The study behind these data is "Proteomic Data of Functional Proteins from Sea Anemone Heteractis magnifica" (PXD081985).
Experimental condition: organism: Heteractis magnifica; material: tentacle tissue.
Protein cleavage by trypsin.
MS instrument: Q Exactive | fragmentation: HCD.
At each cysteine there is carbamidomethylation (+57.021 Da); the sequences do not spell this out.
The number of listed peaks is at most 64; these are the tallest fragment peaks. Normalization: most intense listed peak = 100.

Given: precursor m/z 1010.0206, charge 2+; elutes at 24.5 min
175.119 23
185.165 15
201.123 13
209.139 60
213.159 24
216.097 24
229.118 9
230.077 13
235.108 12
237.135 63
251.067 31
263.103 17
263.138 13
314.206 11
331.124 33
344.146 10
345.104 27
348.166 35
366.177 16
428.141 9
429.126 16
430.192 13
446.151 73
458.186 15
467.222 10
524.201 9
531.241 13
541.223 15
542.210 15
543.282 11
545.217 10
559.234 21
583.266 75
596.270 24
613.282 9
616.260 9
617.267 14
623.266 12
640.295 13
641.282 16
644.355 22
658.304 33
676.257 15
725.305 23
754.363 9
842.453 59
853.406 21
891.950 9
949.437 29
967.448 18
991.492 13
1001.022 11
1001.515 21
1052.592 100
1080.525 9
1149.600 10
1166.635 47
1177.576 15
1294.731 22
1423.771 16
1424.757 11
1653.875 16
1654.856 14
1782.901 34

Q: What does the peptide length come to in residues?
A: Residue count: 17.

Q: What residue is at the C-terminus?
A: Arginine, symbol R.

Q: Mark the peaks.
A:
- 175.119: y1 +R
- 644.355: y5
- 842.453: y7 +PT
- 1052.592: y9 +PL
- 1166.635: y10 +N
- 1294.731: y11 +K
- 1423.771: y12 +E
- 1653.875: y14 +TE
- 1782.901: y15 +E
- 891.950: y15(2+)
- 237.135: b2 +HV
- 366.177: b3 +E
- 467.222: b4 +T
- 596.270: b5 +E
- 725.305: b6 +E
- 853.406: b7 +K
- 967.448: b8 +N
- 1177.576: b10 +PL
- 1149.600: y10-NH3
- 348.166: b3-H2O
- 949.437: b8-H2O
- 209.139: a2
- 1001.022: parent-H2O(2+)
- 1001.515: parent-NH3(2+)
- 201.123: VE-CO internal
- 229.118: VE internal

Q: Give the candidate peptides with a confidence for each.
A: HVETEEKNPLPTPQMLR [0.99]